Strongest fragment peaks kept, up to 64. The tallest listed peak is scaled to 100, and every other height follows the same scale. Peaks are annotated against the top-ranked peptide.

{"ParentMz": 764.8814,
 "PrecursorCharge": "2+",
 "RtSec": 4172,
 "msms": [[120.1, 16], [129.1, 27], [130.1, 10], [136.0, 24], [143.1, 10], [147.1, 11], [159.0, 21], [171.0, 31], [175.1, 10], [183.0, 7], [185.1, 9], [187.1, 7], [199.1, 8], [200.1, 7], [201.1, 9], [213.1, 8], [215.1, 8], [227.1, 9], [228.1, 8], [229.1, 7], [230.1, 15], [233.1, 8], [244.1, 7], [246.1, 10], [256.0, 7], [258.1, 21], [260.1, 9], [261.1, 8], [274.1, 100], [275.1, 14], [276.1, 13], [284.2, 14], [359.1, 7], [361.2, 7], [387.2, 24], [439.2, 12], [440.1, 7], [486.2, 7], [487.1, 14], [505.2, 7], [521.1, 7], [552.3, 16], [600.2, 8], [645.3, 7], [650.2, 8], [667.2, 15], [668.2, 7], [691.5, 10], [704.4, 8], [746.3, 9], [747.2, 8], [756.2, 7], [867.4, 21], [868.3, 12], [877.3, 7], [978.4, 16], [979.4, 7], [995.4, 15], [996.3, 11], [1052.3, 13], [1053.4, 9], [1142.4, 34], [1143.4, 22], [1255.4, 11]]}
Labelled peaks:
y1+ +K 147.1
y2+ +E 276.1
y3+ +Y 439.2
y4+ +L 552.3
y5+ +D 667.2
y7+ +TV 867.4
y8+ +Q 995.4
y9+ +F 1142.4
b1+ +(+57.02)-T 159.0
b2+ +D 274.1
b3+ +I 387.2
y1-H2O+ 129.1
y2-H2O+ 258.1
y5-NH3+ 650.2
y8-NH3+ 978.4
b2-H2O+ 256.0
b5-NH3+ 645.3
b6-NH3+ 746.3
a2+ 246.1
a3+ 359.1
immonium F 120.1
immonium Y 136.0
y5+ M+1 668.2
y7+ M+1 868.3
y8-NH3+ M+1 979.4
y8+ M+1 996.3
y9+ M+1 1143.4
Plausible peptides:
- (+57.02)-TDIFQTVDLYEK (prob. 80%)
- TD(+57.02)IFQTVDLYEK (prob. 5%)
Same sequence; the site is what is uncertain.
Observed mass: 1527.748 Da

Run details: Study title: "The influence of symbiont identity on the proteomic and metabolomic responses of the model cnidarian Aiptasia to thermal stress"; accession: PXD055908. Source species: Exaiptasia diaphana. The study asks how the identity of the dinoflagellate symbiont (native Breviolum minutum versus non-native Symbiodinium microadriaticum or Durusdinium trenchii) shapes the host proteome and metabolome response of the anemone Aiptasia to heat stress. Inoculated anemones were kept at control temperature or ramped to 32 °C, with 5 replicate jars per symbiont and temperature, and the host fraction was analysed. Conditions of this sample: material: host tissue fraction (symbionts removed). The digest was prepared with trypsin. Acquisition: HCD on Orbitrap Fusion Lumos. Fragment m/z values are accurate only to about 0.5.